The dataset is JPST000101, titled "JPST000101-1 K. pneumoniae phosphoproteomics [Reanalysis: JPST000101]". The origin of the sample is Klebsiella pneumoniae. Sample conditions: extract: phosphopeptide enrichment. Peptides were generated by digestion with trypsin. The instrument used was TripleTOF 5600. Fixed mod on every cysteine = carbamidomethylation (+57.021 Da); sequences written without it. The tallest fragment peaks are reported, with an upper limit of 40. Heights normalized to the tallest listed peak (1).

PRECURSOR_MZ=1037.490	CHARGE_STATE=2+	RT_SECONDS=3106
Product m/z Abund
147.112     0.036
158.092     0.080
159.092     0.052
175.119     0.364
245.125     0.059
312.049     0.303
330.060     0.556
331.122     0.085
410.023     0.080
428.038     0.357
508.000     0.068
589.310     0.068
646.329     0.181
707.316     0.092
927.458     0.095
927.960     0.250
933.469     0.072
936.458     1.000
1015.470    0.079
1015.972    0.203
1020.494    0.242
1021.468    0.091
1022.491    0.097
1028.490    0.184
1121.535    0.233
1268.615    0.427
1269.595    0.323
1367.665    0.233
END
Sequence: SDQYGRVFTSWTGGGAAASR 99%
Theoretical neutral mass: 2072.9664 Da
Bonds covered: 10 of 19
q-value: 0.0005
Protein: Protease 1 (P15636)
Location: 429-448
Residues the ladder does not order: S1-D2, Y4-R6, W11-T12, G14-S19
Interpreted peaks:
m/z 175.119: y1
m/z 589.310: y7
m/z 646.329: y8
m/z 933.469: y10
m/z 1020.494: y11
m/z 1121.535: y12
m/z 1268.615: y13
m/z 1367.665: y14
m/z 936.458: y18(2+)
m/z 331.122: b3
m/z 707.316: b6
m/z 158.092: y1-NH3
m/z 245.125: y2-NH3
m/z 927.458: y18-H2O(2+)
m/z 927.960: y18-NH3(2+)
m/z 1028.490: precursor-H2O(2+)
m/z 159.092: immonium W